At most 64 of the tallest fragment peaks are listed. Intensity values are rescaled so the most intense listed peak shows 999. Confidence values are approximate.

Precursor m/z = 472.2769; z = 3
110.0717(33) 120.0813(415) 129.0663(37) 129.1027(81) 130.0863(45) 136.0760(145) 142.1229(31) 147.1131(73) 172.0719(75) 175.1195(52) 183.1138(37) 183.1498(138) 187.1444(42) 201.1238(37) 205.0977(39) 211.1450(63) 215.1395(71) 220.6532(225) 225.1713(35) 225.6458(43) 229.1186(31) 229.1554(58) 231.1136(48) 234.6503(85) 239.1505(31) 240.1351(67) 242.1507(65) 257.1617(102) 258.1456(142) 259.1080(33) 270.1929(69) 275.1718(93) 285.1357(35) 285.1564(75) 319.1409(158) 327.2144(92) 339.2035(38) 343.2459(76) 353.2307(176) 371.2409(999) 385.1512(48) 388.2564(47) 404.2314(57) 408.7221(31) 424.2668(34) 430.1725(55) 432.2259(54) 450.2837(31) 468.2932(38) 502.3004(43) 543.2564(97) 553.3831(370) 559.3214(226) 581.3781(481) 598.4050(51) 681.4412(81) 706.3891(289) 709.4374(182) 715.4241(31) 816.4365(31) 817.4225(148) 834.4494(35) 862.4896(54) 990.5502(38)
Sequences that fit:
1. RLTPLQFGNLQK (confidence 99%)
Modified residues: none
Elemental formula: C64H107N19O17
Calculated monoisotopic mass: 1413.8092 Da
Error: -0.3 ppm
Share of listed intensity explained: 77%
Backbone bonds with an ion: 10 of 11
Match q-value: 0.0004
Peptide ends: one end was not made by the enzyme
Order taken from the database: R1-L2
Matched peaks:
mz,ion
371.2409,b3
581.3781,b5
120.0813,immonium F
553.3831,a5
706.3891,y6
559.3214,y5
709.4374,b6
353.2307,b3-H2O
319.1409,internal FGN
817.4225,y7-NH3
258.1456,y2-NH3
183.1498,internal PL-CO
257.1617,y2-H2O
275.1718,y2
234.6503,b4++
129.1027,y1-H2O
681.4412,a6
343.2459,a3
285.1564,internal GNL
172.0719,internal GN
147.1131,y1
215.1395,internal LT
270.1929,b2
242.1507,internal LQ
211.1450,internal PL
432.2259,internal FGNL
388.2564,y3
130.0863,y1-NH3
225.6458,b4-H2O++
502.3004,y4
187.1444,internal LT-CO
205.0977,internal FG
339.2035,internal PLQ
468.2932,b4
834.4494,y7
450.2837,b4-H2O

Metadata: Species of origin: Homo sapiens. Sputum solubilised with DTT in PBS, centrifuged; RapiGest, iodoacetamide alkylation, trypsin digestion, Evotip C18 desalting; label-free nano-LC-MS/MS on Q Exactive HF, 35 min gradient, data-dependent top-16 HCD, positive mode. Conditions of this sample: material: sputum. enzyme=trypsin. Acquisition was done on Q Exactive HF.